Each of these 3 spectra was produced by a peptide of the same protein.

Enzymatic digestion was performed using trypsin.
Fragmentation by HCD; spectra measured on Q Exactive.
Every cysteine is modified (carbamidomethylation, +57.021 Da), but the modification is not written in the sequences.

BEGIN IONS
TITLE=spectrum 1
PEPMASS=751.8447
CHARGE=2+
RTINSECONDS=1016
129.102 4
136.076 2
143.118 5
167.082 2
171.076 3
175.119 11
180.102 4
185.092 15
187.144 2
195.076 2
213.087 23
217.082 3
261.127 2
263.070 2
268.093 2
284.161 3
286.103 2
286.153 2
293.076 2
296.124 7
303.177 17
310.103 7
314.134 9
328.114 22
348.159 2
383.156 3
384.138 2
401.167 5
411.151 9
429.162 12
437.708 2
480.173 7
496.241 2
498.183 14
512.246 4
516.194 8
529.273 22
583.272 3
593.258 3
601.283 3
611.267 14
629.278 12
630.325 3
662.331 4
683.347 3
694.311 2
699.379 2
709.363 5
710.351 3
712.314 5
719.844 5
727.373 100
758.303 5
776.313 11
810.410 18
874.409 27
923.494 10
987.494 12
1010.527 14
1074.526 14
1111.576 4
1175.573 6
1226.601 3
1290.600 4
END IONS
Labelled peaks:
175.12 y1 +R
303.18 y2 +Q
529.27 y4 +PE
630.33 y5 +T
727.37 y6 +P
874.41 y7 +M[Oxidation]
437.71 y7^2
987.49 y8 +L
1074.53 y9 +S
1175.57 y10 +T
1290.60 y11 +D
213.09 b2 +DP
328.11 b3 +D
429.16 b4 +T
516.19 b5 +S
629.28 b6 +L
776.31 b7 +M[Oxidation]
286.15 y2-NH3
512.25 y4-NH3
709.36 y6-H2O
710.35 y6-NH3
810.41 y7-CH4SO
923.49 y8-CH4SO
1010.53 y9-CH4SO
1111.58 y10-CH4SO
1226.60 y11-CH4SO
195.08 b2-H2O
310.10 b3-H2O
411.15 b4-H2O
498.18 b5-H2O
611.27 b6-H2O
712.31 b7-CH4SO
758.30 b7-H2O
185.09 a2
401.17 a4
601.28 a6
719.84 parent-CH4SO^2
217.08 internal DT
261.13 internal LM[Oxidation]
296.12 internal PDT-H2O
314.13 internal PDT
348.16 internal SLM[Oxidation]
Peptide candidates:
1. DPDTSLM[Oxidation]PTPEQR (prob. 0.99)

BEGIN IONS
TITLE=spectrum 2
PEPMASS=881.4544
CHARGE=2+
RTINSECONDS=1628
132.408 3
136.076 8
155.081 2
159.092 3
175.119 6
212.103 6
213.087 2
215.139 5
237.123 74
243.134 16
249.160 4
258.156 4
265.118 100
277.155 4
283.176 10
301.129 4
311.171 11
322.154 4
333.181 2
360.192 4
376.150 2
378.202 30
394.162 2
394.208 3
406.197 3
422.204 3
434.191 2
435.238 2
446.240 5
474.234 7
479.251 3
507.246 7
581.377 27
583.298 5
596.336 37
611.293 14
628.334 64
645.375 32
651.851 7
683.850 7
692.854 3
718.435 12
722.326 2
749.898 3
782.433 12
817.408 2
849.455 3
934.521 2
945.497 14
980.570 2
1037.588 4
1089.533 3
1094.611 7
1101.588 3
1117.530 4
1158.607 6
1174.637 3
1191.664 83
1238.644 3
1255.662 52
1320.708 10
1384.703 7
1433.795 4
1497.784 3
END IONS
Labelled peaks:
175.12 y1 +R
322.15 y2 +M[Oxidation]
435.24 y3 +I
645.38 y5 +PL
782.43 y6 +H
945.50 y7 +Y
1101.59 y9 +GV
1158.61 y10 +G
1255.66 y11 +P
628.33 y11^2
1384.70 y12 +E
692.85 y12^2
1497.78 y13 +L
265.12 b2 +TY
378.20 b3 +L
507.25 b4 +E
817.41 b8
1117.53 b10 +YH
258.16 y2-CH4SO
581.38 y5-CH4SO
718.44 y6-CH4SO
980.57 y8-CH4SO
1037.59 y9-CH4SO
1094.61 y10-CH4SO
1191.66 y11-CH4SO
1238.64 y11-NH3
596.34 y11-CH4SO^2
1320.71 y12-CH4SO
683.85 y12-H2O^2
1433.80 y13-CH4SO
360.19 b3-H2O
237.12 a2
479.25 a4
1089.53 a10
849.46 parent-CH4SO^2
155.08 internal PG
212.10 internal PGG
215.14 internal LE-CO
243.13 internal LE
249.16 internal YL-CO
277.16 internal YL
301.13 internal YH
311.17 internal PGGV
406.20 internal YLE
474.23 internal PGGVY
611.29 internal PGGVYH
136.08 imm(Y)
Peptide candidates:
1. TYLEPGGVYHPLIM[Oxidation]R (prob. 0.99)

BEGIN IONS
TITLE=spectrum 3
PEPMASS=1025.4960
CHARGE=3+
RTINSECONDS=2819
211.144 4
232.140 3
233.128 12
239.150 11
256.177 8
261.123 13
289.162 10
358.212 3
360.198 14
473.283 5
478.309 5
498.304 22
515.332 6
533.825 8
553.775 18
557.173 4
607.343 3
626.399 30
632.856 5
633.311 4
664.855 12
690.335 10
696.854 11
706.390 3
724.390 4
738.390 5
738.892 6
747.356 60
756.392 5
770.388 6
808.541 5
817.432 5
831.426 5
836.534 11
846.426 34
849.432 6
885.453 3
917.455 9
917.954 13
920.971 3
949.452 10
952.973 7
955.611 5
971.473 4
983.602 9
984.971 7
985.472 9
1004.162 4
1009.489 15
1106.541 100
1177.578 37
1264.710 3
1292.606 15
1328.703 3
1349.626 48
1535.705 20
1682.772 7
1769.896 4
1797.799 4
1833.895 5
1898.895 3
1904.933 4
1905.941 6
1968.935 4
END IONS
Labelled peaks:
232.14 y2 +GR
289.16 y3 +G
360.20 y4 +A
473.28 y5 +I
633.31 y6 +C
690.34 y7 +G
747.36 y8 +G
846.43 y9 +V
1009.49 y10 +Y
1106.54 y11 +P
553.78 y11^2
1177.58 y12 +A
1292.61 y13 +D
1349.63 y14 +G
1535.71 y15 +W
1682.77 y16 +F
1797.80 y17 +D
256.18 b2 +VR
498.30 b4 +LE
626.40 b5 +K
836.53 b7 +PL
983.60 b8 +F
696.85 b11^2 +M[Oxidation]M[Oxidation]D
770.39 b12^2 +F
949.45 b15^2 +WGD
1968.94 b16 +A
984.97 b16^2
239.15 b2-NH3
1328.70 b11-CH4SO
1833.90 b15-CH4SO
1904.93 b16-CH4SO
808.54 a7
955.61 a8
1004.16 parent-CH4SO^3
211.14 internal PL
233.13 internal PY-CO
261.12 internal PY
358.21 internal PLF
557.17 internal FM[Oxidation]M[Oxidation]D
985.47 b16^2 M+1
1905.94 b16-CH4SO M+1
Peptide candidates:
1. VRLEKPLFM[Oxidation]M[Oxidation]DFWGDAPYVGGCIAGGR (prob. 0.99)

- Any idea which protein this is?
  Fe-S oxidoreductase (COPRO5265_1239, B5Y9U8, Coprothermobacter proteolyticus).

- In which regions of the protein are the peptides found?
  TYLEPGGVYHPLIMR (51-65), DPDTSLMPTPEQR (285-297), VRLEKPLFMMDFWGDAPYVGGCIAGGR (307-333).

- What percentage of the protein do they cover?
  Together they cover 55 out of 477 residues (12%).